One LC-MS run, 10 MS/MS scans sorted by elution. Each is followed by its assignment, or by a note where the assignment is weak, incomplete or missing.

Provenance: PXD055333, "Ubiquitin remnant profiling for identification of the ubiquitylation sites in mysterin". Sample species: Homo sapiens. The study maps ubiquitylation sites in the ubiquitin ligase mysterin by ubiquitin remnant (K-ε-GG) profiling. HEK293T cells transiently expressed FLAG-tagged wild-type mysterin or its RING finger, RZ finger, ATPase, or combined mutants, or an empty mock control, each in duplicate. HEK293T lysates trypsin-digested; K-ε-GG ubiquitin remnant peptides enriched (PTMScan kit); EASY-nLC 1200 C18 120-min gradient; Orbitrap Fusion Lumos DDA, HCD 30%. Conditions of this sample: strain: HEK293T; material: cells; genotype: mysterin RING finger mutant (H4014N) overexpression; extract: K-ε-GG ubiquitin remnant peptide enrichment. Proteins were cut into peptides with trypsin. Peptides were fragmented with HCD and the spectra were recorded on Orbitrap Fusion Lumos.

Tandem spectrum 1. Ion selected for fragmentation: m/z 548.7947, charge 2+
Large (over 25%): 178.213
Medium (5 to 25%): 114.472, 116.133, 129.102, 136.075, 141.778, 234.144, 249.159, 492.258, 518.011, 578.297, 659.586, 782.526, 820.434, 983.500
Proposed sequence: IYK(+114.04)NVMSK
Conf.: almost certain
Mods: a diglycine remnant of ubiquitin on K3; Chemical formula: C48H81N13O14S; Calculated mass: 1095.5747 Da; Precursor error: +0.2 ppm; Backbone bonds with an ion: 4 of 7
Annotated peaks:
| m/z | ion |
|---|---|
| 234.144 | y2 |
| 578.297 | y5 |
| 820.434 | y6 |
| 983.500 | y7 |
| 492.258 | y7++ |
| 129.102 | y1-H2O |
| 249.159 | a2 |
| 136.075 | immonium Y |

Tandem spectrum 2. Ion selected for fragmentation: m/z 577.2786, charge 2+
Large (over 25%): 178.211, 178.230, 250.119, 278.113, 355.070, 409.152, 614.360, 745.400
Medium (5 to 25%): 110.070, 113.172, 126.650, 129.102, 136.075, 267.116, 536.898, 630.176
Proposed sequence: NYMMPAK(+114.04)GK
Conf.: highly likely
Mods: a diglycine remnant of ubiquitin on K7; Chemical formula: C49H80N14O14S2; Calculated mass: 1152.5420 Da; Precursor error: +0.6 ppm; Backbone bonds with an ion: 3 of 8
Annotated peaks:
| m/z | ion |
|---|---|
| 614.360 | y5 |
| 745.400 | y6 |
| 278.113 | b2 |
| 409.152 | b3 |
| 129.102 | y1-H2O |
| 250.119 | a2 |
| 136.075 | immonium Y |

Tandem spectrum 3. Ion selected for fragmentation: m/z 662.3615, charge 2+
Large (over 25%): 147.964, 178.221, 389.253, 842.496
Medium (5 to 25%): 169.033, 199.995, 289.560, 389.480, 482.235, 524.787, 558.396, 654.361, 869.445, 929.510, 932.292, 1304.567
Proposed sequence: GLSHSPWAVK(+114.04)K
Conf.: more likely than not
Other contenders: GLSHSPWAVKK(+114.04) - less likely
Positional isomers that this scan does not fully resolve.
Annotated peaks for the first candidate:
| m/z | ion |
|---|---|
| 389.253 | y2 |
| 842.496 | y6 |
| 929.510 | y7 |
| 482.235 | b5 |
| 524.787 | y8-H2O++ |

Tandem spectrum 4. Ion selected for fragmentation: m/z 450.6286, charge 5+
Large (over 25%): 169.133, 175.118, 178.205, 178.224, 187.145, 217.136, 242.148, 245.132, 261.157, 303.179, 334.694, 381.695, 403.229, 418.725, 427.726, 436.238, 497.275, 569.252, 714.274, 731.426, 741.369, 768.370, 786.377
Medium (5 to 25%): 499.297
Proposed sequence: IQYTVYDRAENKGTC(+57.02)KFR
Conf.: about even
Annotated peaks:
| m/z | ion |
|---|---|
| 175.118 | y1 |
| 768.370 | y6 |
| 242.148 | b2 |
| 741.369 | b12++ |

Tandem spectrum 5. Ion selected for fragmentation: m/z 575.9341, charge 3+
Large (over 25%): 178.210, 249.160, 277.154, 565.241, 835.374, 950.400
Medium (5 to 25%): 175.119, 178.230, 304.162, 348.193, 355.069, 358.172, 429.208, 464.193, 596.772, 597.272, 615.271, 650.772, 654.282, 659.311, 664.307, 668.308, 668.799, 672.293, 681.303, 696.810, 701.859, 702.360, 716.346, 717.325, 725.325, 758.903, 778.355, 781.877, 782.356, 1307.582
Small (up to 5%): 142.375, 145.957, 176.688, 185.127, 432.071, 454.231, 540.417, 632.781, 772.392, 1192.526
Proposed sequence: YLAADK(+114.04)DGNVTC(+57.02)ER
Conf.: almost certain
Mods: a diglycine remnant of ubiquitin on K6 and carbamidomethylation on C12; Chemical formula: C70H112N22O27S; Calculated mass: 1724.7788 Da; Precursor error: +1.0 ppm; Backbone bonds with an ion: 13 of 13
Annotated peaks:
| m/z | ion |
|---|---|
| 175.119 | y1 |
| 304.162 | y2 |
| 464.193 | y3 |
| 565.241 | y4 |
| 664.307 | y5 |
| 778.355 | y6 |
| 835.374 | y7 |
| 950.400 | y8 |
| 1192.526 | y9 |
| 596.772 | y9++ |
| 1307.582 | y10 |
| 654.282 | y10++ |
| 725.325 | y12++ |
| 781.877 | y13++ |
| 277.154 | b2 |
| 348.193 | b3 |
| 249.160 | a2 |
| 185.127 | internal-LA |
| 358.172 | internal-DK(+114.04) |
| 429.208 | internal-ADK(+114.04) |

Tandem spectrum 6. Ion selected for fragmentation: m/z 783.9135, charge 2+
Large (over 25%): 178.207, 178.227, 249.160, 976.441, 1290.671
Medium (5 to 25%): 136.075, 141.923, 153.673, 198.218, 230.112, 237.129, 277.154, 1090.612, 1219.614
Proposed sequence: YIAESK(+114.04)C(+57.02)LVIEK
Conf.: more likely than not
Other contenders: YIAESKC(+57.02)LVIEK(+114.04) - less likely
Positional isomers that this scan does not fully resolve.
Annotated peaks for the first candidate:
| m/z | ion |
|---|---|
| 1090.612 | y8 |
| 1219.614 | y9 |
| 1290.671 | y10 |
| 277.154 | b2 |
| 249.160 | a2 |
| 136.075 | immonium Y |

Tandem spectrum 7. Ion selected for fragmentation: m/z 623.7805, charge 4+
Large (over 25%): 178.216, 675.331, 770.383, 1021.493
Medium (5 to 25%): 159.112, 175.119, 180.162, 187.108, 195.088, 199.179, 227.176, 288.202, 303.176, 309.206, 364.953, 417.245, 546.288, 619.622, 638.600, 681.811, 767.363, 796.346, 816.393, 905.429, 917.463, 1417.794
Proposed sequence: SVGHIFEMDDNDSQK(+114.04)EEEIR
Conf.: highly likely
Mods: a diglycine remnant of ubiquitin on K15; Chemical formula: C102H158N30O41S; Calculated mass: 2491.0921 Da; Precursor error: +0.3 ppm; Backbone bonds with an ion: 9 of 19
Annotated peaks:
| m/z | ion |
|---|---|
| 175.119 | y1 |
| 288.202 | y2 |
| 417.245 | y3 |
| 546.288 | y4 |
| 675.331 | y5 |
| 917.463 | y6 |
| 796.346 | y12++ |
| 187.108 | b2 |
| 770.383 | b7 |
| 159.112 | a2 |

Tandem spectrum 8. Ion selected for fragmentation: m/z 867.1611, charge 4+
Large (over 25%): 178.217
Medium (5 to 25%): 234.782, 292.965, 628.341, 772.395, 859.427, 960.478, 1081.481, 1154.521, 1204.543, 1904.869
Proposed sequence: STLHPVGC(+57.02)EDDQSLSK(+114.04)YEFVVTSGSPVAADR
Conf.: about even
Annotated peaks:
| m/z | ion |
|---|---|
| 628.341 | y6 |
| 772.395 | y8 |
| 859.427 | y9 |
| 960.478 | y10 |
| 1154.521 | b19++ |

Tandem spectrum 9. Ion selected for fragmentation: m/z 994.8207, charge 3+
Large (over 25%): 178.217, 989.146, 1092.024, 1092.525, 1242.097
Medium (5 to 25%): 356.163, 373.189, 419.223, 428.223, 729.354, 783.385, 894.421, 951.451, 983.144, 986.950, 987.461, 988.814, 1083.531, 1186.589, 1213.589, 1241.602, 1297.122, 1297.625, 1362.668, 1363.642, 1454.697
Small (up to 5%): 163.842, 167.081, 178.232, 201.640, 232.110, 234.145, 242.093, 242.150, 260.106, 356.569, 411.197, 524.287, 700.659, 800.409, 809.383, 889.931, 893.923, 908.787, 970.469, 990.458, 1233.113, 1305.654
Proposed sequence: QMLQGK(+114.04)PLADTMRPDTLQDYFGQSK
Conf.: highly likely
Mods: a diglycine remnant of ubiquitin on K6; Chemical formula: C128H204N36O42S2; Calculated mass: 2981.4375 Da; Precursor error: +0.9 ppm; Backbone bonds with an ion: 9 of 24
Annotated peaks:
| m/z | ion |
|---|---|
| 234.145 | y2 |
| 419.223 | y4 |
| 729.354 | y6 |
| 893.923 | y15++ |
| 986.950 | y17++ |
| 1092.024 | y19++ |
| 1241.602 | y21++ |
| 260.106 | b2 |
| 373.189 | b3 |
| 800.409 | b6 |
| 1297.122 | y22-NH3++ |
| 242.093 | b2-H2O |
| 356.163 | b3-NH3 |
| 783.385 | b6-NH3 |
| 889.931 | b15-H2O++ |
| 232.110 | a2 |
| 988.814 | prec-H2O+++ |
| 989.146 | prec-NH3+++ |
| 242.150 | internal-LQ |
| 428.223 | internal-QGK(+114.04) |
| 1092.525 | y19++ 13C |
| 1242.097 | y21++ 13C |
| 1297.625 | y22-NH3++ 13C |

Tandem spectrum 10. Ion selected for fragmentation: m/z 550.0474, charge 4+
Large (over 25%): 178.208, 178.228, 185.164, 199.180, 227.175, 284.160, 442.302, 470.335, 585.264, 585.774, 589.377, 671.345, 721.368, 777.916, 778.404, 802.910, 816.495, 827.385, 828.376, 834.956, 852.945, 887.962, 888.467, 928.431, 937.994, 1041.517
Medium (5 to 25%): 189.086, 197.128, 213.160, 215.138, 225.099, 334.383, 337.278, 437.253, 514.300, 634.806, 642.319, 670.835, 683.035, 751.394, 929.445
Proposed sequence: HK(+114.04)PAFTEEDVLNIFPVVK
Conf.: highly likely
Mods: a diglycine remnant of ubiquitin on K2; Chemical formula: C102H157N25O29; Calculated mass: 2196.1579 Da; Precursor error: +1.2 ppm; Backbone bonds with an ion: 5 of 17
Annotated peaks:
| m/z | ion |
|---|---|
| 442.302 | y4 |
| 589.377 | y5 |
| 816.495 | y7 |
| 585.264 | b9++ |
| 634.806 | b10++ |
| 778.404 | b6-H2O |